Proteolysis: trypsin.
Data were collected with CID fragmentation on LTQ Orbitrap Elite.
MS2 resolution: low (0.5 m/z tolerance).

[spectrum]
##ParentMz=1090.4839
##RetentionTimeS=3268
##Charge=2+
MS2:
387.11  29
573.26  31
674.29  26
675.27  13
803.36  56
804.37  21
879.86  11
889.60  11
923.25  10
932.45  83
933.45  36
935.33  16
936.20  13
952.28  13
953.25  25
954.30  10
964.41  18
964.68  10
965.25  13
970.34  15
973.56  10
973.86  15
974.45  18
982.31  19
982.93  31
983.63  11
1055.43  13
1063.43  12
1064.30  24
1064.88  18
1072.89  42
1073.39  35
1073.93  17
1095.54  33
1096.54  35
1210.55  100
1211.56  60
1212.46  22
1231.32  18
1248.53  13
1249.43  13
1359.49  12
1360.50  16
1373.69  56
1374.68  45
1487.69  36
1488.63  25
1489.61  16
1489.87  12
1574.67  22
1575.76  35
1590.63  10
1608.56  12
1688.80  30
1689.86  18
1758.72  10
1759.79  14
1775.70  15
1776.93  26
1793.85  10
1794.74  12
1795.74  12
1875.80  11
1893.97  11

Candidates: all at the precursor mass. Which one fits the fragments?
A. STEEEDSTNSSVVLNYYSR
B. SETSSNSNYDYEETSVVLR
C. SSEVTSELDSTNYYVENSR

B fits best.

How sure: near certain, 99%
Annotated peaks:
b4-H2O: 387.11
y5: 573.26
y6: 674.29
y7: 803.36
y7 M+1: 804.37
y8: 932.45
y8 M+1: 933.45
b9-H2O: 952.28
b9-NH3: 953.25
b9-NH3 M+1: 954.30
b9: 970.34
y17-H2O(2+): 973.56
y17(2+): 982.93
y9: 1095.54
y10: 1210.55
y10 M+1: 1211.56
b11-NH3: 1231.32
b11: 1248.53
b11 M+1: 1249.43
b12-H2O: 1359.49
b12-NH3: 1360.50
y11: 1373.69
y11 M+1: 1374.68
y12: 1487.69
y12 M+1: 1488.63
y13: 1574.67
y14: 1688.80
y14 M+1: 1689.86
y15-NH3: 1758.72
y15 or b16-H2O: 1775.70